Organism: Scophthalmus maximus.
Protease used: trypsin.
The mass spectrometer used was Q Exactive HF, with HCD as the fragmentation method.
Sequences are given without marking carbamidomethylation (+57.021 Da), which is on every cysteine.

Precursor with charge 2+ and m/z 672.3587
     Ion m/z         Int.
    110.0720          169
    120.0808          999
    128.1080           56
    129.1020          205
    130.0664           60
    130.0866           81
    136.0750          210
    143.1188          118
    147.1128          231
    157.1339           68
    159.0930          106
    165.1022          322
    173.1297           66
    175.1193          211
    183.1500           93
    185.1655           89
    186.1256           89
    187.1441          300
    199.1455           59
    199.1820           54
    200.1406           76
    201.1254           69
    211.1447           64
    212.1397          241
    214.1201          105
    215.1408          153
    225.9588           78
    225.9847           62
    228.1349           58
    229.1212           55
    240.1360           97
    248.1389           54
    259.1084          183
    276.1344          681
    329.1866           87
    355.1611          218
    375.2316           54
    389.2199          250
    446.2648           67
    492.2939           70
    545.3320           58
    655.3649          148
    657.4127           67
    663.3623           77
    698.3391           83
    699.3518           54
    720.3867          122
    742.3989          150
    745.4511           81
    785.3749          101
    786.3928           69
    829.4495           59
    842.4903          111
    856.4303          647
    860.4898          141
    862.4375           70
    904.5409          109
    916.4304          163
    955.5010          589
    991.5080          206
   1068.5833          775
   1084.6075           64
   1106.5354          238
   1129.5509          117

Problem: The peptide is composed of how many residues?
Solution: Peptide length = 11 residues.

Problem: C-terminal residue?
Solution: It is arginine (R).

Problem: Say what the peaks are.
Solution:
120.0808 immonium F
1068.5833 y9
276.1344 b2
856.4303 y7
955.5010 y8
389.2199 b3
175.1193 y1
136.0750 immonium Y
259.1084 b2-NH3
742.3989 y6
655.3649 y5
214.1201 internal VN
186.1256 internal VN-CO
663.3623 precursor-H2O++
492.2939 y4
248.1389 a2

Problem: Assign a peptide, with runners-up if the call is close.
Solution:
* FQLVNSYGLFR (prob. 99%)